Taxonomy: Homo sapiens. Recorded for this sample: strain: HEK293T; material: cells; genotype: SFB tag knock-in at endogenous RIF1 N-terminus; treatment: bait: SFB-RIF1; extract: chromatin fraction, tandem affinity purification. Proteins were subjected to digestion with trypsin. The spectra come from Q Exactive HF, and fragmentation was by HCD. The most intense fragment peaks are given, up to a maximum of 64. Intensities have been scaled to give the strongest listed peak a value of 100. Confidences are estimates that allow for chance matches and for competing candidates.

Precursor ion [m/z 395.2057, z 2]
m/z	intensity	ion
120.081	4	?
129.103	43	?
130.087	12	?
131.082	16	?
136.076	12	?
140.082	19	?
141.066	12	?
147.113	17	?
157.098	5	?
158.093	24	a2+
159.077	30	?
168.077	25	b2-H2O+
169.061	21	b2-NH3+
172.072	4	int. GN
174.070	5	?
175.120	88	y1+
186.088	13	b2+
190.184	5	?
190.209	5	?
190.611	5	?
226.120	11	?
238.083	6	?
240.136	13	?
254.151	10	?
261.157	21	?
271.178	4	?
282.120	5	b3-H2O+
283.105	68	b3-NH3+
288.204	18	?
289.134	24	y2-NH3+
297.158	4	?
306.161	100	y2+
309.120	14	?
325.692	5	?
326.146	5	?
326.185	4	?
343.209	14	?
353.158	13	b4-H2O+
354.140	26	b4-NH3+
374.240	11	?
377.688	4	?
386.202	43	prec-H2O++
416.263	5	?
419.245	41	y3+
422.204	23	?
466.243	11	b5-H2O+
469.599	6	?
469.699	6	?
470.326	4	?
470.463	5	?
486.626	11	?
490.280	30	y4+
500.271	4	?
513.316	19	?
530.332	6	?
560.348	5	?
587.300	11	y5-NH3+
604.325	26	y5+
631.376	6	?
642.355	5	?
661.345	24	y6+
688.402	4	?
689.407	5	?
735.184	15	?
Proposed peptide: QGNAIMR
Chance of being right: 99%
Modified residues: none
Calculated mass: 788.3963 Da
Precursor mass error: +0.7 ppm
Share of listed intensity explained: 56%
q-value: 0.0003
Species: Homo sapiens
Neutral mass: 788.397 Da
Residues whose order the peaks leave open: none